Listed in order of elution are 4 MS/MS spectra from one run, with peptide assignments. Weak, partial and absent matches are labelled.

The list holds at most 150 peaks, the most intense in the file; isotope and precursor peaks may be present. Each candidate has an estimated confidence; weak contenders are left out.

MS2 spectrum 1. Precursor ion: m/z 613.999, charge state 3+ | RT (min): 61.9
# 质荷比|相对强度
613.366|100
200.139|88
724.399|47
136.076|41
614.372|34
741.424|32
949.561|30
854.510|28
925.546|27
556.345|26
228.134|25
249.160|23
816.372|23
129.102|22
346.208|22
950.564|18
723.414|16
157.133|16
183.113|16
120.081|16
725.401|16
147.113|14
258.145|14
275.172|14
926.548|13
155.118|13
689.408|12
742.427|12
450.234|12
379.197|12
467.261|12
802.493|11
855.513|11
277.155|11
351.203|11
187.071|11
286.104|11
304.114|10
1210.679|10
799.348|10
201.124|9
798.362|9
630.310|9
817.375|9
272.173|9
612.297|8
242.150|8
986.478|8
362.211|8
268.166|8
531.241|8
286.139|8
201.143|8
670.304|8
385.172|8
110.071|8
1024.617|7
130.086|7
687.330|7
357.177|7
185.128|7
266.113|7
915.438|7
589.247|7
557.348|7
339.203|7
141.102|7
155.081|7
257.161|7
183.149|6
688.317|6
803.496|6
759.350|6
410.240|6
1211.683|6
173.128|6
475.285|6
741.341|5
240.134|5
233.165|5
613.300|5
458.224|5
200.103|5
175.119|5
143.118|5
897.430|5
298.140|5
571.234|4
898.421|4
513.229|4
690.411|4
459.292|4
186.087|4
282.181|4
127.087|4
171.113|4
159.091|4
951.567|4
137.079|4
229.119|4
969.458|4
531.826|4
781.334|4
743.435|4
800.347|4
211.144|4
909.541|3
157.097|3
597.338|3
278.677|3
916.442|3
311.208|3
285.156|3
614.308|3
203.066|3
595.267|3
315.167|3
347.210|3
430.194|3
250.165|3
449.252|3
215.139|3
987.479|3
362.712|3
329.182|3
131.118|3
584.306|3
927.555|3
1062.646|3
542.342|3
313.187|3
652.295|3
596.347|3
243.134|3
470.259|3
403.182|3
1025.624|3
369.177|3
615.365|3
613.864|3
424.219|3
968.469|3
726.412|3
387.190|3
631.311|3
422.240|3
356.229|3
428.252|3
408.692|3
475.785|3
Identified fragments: 147.113 y(1) | 275.172 y(2) | 346.208 y(3) | 459.292 y(4) | 556.345 y(5) | 278.677 y(5) 2+ | 741.424 y(7) | 854.510 y(8) | 925.546 y(9) | 1024.617 y(10) | 1210.679 y(12) | 228.134 b(2) | 315.167 b(3) | 430.194 b(4) | 531.241 b(5) | 630.310 b(6) | 687.330 b(7) | 816.372 b(8) | 915.438 b(9) | 986.478 b(10) | 129.102 y(1)-H2O | 130.086 y(1)-NH3 | 257.161 y(2)-H2O | 258.145 y(2)-NH3 | 329.182 y(3)-NH3 | 724.399 y(7)-NH3 | 298.140 b(3)-NH3 | 513.229 b(5)-H2O | 612.297 b(6)-H2O | 670.304 b(7)-NH3 | 798.362 b(8)-H2O | 799.348 b(8)-NH3 | 897.430 b(9)-H2O | 898.421 b(9)-NH3 | 968.469 b(10)-H2O | 969.458 b(10)-NH3 | 200.139 a(2) | 127.087 internal GP-CO | 143.118 internal VA-CO | 155.081 internal GP | 157.097 internal VG | 157.133 internal AI-CO | 171.113 internal VA | 173.128 internal IS-CO | 183.113 internal IS-H2O | 183.149 internal PL-CO | 185.128 internal AI | 186.087 internal QG | 187.071 internal GE | 200.103 internal AQ | 201.124 internal IS | 203.066 internal SD | 211.144 internal PL | 229.119 internal EV | 242.150 internal IQ | 268.166 internal GPL | 282.181 internal PLA | 286.104 internal SDT-H2O | 286.139 internal VGE | 304.114 internal SDT | 313.187 internal AIQ | 339.203 internal GPLA | 357.177 internal GEVA | 387.190 internal TVGE | 403.182 internal SDTV | 410.240 internal PLAQ | 201.143 a(2) M+1 | 347.210 y(3) M+1 | 557.348 y(5) M+1 | 613.300 b(6)-H2O M+1 | 614.308 b(6)-H2O M+2 | 631.311 b(6) M+1 | 725.401 y(7)-NH3 M+1 | 742.427 y(7) M+1 | 743.435 y(7) M+2 | 800.347 b(8)-NH3 M+1 | 817.375 b(8) M+1 | 855.513 y(8) M+1 | 916.442 b(9) M+1 | 926.548 y(9) M+1 | 927.555 y(9) M+2 | 987.479 b(10) M+1 | 1025.624 y(10) M+1 | 1211.683 y(12) M+1
Suggested sequence: NISDTVGEVAIQGPLAQK
Match confidence: almost certain, 99%
Formula: C79H134N22O28
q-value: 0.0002
Cleavage: one end was not made by the enzyme
Residues whose order the peaks leave open: N1-I2, Q12-G13

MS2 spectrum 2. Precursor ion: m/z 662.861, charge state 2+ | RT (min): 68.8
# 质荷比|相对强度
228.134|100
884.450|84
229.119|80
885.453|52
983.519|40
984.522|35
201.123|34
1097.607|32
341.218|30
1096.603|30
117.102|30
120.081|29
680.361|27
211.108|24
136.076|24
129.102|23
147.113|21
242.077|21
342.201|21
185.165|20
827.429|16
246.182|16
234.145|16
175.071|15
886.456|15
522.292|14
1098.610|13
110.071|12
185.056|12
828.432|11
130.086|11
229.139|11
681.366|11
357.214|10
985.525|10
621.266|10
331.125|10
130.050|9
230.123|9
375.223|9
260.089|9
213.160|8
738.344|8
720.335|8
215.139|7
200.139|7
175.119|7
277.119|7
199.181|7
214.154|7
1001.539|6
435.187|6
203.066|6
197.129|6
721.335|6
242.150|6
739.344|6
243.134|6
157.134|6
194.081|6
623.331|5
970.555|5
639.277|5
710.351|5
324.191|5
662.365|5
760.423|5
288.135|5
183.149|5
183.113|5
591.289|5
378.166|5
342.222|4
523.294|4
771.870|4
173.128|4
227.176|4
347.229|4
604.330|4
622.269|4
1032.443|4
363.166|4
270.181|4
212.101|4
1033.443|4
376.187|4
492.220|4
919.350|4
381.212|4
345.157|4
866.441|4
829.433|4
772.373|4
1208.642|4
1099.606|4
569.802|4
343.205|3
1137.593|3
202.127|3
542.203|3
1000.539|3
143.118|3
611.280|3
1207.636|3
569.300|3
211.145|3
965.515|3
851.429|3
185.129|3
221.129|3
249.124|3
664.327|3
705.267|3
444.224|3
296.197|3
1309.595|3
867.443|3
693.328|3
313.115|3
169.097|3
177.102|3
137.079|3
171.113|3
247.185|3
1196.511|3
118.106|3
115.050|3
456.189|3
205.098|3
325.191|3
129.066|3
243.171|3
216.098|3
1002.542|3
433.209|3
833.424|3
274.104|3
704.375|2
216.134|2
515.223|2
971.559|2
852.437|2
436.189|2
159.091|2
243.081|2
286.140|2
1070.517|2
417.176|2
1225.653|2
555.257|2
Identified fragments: 147.113 y(1) | 246.182 y(2) | 375.223 y(3) | 522.292 y(4) | 680.361 y(6) | 827.429 y(7) | 884.450 y(8) | 983.519 y(9) | 1096.603 y(10) | 1225.653 y(11) | 229.119 b(2) | 342.201 b(3) | 129.102 y(1)-H2O | 130.086 y(1)-NH3 | 357.214 y(3)-H2O | 866.441 y(8)-H2O | 965.515 y(9)-H2O | 1207.636 y(11)-H2O | 211.108 b(2)-H2O | 324.191 b(3)-H2O | 201.123 a(2) | 177.102 internal GF-CO | 185.165 internal LV-CO | 205.098 internal GF | 213.160 internal LV | 215.139 internal Q[Deamidated]L-CO | 221.129 internal TF-CO | 243.134 internal Q[Deamidated]L | 249.124 internal TF | 270.181 internal LVG | 277.119 internal FE | 363.166 internal GFGT | 376.187 internal FEV | 378.166 internal TFE | 435.187 internal GTFE | 120.081 imm. F | 202.127 a(2) M+1 | 230.123 b(2) M+1 | 247.185 y(2) M+1 | 343.205 b(3) M+1 | 436.189 internal GTFE M+1 | 523.294 y(4) M+1 | 681.366 y(6) M+1 | 828.432 y(7) M+1 | 829.433 y(7) M+2 | 867.443 y(8)-H2O M+1 | 885.453 y(8) M+1 | 886.456 y(8) M+2 | 984.522 y(9) M+1 | 985.525 y(9) M+2 | 1097.607 y(10) M+1 | 1098.610 y(10) M+2 | 1099.606 y(10) M+3 | 1208.642 y(11)-H2O M+1
Suggested sequence: VQ[Deamidated]LVGFGTFEVK
Match confidence: highly likely, 95%
Formula: C63H97N13O18
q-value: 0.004
Residues whose order the peaks leave open: G7-T8

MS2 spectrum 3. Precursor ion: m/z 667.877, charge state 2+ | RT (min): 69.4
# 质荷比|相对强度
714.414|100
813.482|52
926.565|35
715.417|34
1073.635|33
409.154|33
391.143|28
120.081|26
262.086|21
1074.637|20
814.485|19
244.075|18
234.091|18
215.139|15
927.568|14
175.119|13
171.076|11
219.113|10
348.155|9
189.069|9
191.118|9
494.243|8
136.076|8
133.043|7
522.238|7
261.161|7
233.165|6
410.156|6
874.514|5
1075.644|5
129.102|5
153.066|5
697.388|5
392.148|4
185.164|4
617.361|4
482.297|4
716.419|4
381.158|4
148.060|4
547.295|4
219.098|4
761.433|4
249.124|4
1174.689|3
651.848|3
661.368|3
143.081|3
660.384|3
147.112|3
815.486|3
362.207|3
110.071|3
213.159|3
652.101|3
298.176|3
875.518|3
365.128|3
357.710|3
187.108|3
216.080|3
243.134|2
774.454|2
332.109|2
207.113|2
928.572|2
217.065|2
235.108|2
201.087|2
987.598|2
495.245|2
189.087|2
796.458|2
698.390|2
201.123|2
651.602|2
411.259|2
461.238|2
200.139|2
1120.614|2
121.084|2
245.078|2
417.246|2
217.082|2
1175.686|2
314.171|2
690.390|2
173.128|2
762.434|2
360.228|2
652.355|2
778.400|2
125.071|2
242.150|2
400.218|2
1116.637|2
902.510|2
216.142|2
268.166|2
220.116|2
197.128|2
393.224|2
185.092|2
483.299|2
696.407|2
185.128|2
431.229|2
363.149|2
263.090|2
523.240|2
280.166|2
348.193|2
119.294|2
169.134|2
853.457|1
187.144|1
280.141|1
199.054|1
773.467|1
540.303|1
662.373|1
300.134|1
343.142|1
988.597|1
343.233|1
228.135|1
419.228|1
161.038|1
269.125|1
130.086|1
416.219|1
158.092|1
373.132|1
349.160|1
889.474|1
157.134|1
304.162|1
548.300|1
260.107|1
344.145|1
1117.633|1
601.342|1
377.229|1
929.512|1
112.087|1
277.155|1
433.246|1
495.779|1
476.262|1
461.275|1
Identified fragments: 215.139 y(2) | 482.297 y(5) | 690.390 y(7) | 761.433 y(8) | 874.514 y(9) | 987.598 y(10) | 1116.637 y(11) | 219.113 b(2) | 348.155 b(3) | 461.238 b(4) | 853.457 b(8) | 1120.614 b(11) | 197.128 y(2)-H2O | 191.118 a(2) | 433.246 a(4) | 110.071 imm. H | 120.081 imm. F | 121.084 imm. F M+1 | 216.142 y(2) M+1 | 220.116 b(2) M+1 | 349.160 b(3) M+1 | 483.299 y(5) M+1 | 762.434 y(8) M+1 | 875.518 y(9) M+1 | 988.597 y(10) M+1 | 1117.633 y(11) M+1
Suggested sequence: FAELLAAHPGLPV
Match confidence: highly likely, 90%
Formula: C64H99N15O16
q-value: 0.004
Cleavage: one end was not made by the enzyme
Residues whose order the peaks leave open: F1-A2, A7-H8, P9-L11, P12-V13

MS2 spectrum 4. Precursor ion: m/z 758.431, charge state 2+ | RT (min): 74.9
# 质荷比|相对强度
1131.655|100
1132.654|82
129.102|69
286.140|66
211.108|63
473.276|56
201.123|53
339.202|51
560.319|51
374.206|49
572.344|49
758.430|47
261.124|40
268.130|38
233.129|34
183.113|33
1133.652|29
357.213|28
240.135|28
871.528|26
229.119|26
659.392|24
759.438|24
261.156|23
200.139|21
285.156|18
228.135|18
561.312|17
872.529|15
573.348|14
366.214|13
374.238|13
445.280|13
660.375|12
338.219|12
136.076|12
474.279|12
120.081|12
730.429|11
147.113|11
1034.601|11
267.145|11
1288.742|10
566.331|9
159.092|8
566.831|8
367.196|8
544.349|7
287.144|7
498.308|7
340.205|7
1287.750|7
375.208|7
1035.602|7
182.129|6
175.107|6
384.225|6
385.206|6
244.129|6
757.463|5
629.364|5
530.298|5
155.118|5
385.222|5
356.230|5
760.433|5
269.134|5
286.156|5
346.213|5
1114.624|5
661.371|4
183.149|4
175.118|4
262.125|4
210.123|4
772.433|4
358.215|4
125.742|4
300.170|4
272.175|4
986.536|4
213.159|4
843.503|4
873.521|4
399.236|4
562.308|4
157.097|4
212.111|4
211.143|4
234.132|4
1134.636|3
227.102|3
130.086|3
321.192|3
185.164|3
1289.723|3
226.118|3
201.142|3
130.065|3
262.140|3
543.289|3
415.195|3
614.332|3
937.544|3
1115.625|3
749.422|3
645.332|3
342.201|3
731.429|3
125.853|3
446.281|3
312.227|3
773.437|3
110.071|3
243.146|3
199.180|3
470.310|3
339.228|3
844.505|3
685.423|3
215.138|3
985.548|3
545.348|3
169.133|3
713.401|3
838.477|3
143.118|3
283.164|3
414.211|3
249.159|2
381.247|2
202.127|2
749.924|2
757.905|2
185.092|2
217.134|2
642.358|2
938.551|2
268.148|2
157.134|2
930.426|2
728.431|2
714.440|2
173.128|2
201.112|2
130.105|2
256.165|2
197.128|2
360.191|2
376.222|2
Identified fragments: 147.113 y(1) | 261.156 y(2) | 374.238 y(3) | 560.319 y(4) | 659.392 y(5) | 1034.601 y(8) | 1131.655 y(9) | 566.331 y(9) 2+ | 1287.750 y(11) | 228.135 b(2) | 285.156 b(3) | 384.225 b(4) | 129.102 y(1)-H2O | 130.086 y(1)-NH3 | 243.146 y(2)-H2O | 244.129 y(2)-NH3 | 356.230 y(3)-H2O | 357.213 y(3)-NH3 | 543.289 y(4)-NH3 | 642.358 y(5)-NH3 | 1114.624 y(9)-NH3 | 210.123 b(2)-H2O | 211.108 b(2)-NH3 | 267.145 b(3)-H2O | 268.130 b(3)-NH3 | 366.214 b(4)-H2O | 367.196 b(4)-NH3 | 838.477 b(8)-H2O | 937.544 b(9)-H2O | 200.139 a(2) | 749.422 precursor-NH3 2+ | 256.165 internal VGV | 312.227 internal IVV | 360.191 internal VPY | 374.206 internal PYI | 376.222 internal YIV | 385.222 internal VVW | 414.211 internal WLN | 473.276 internal VPYI | 498.308 internal IVVW | 572.344 internal PYIVV | 136.076 imm. Y | 159.092 imm. W | 130.105 y(1)-H2O M+1 | 201.142 a(2) M+1 | 212.111 b(2)-NH3 M+1 | 268.148 b(3)-H2O M+1 | 269.134 b(3)-NH3 M+1 | 286.156 b(3) M+1 | 358.215 y(3)-NH3 M+1 | 375.208 internal PYI M+1 | 474.279 internal VPYI M+1 | 566.831 y(9) 2+ M+1 | 573.348 internal PYIVV M+1 | 749.924 precursor-NH3 2+ M+1 | 938.551 b(9)-H2O M+1 | 1035.602 y(8) M+1 | 1115.625 y(9)-NH3 M+1 | 1132.654 y(9) M+1 | 1133.652 y(9) M+2
Suggested sequence: QVGVPYIVVWLNK via the M+1 peak
Match confidence: about even, 55%
Runners-up: Q[Deamidated]VGVPYIVVWLNK (less likely, 30%)
The 1 Da shift has two readings: isotope or deamidation.

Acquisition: Protease used: trypsin. For these measurements the instrument was Orbitrap Exploris 480 and fragmentation was done by HCD.